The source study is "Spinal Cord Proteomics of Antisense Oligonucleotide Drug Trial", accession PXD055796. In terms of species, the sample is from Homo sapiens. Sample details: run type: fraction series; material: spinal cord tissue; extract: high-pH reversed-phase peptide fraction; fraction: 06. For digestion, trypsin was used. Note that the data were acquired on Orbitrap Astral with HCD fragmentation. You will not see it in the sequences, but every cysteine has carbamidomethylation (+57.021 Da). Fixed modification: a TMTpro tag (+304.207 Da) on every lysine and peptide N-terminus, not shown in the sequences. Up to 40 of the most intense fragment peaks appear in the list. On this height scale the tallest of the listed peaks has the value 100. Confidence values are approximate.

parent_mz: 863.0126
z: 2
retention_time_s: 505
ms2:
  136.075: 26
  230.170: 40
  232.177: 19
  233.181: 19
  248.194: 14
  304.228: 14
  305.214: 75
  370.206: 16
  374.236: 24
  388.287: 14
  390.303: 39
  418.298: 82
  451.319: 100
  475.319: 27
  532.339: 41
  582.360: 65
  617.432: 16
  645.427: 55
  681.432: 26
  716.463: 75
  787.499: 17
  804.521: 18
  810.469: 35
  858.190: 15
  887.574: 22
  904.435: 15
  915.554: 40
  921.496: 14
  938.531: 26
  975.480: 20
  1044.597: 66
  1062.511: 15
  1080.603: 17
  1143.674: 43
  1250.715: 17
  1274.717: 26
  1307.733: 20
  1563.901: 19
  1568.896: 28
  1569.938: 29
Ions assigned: y1 451.319, b1 418.298, b5 716.463, tag ion 305.214, b8 1044.597, y2 582.360, b4 645.427, b9 1143.674, b3 532.339, b7 915.554, a1 390.303, y4 810.469, b2 475.319, y5 938.531, y3 681.432, b10 1274.717, y10 1307.733, y7 1080.603, y9 1250.715, b6 787.499, a4 617.432, y5-NH3 921.496
Candidates: {"IGGLAAQEVMK": 0.99}
Theoretical neutral mass: 1724.0152 Da | Cleavages seen: 10 of 10 | From protein: Ubiquitin-like modifier-activating enzyme 1 (UBA1, P22314) | Organism: Homo sapiens | Residues whose order the peaks leave open: none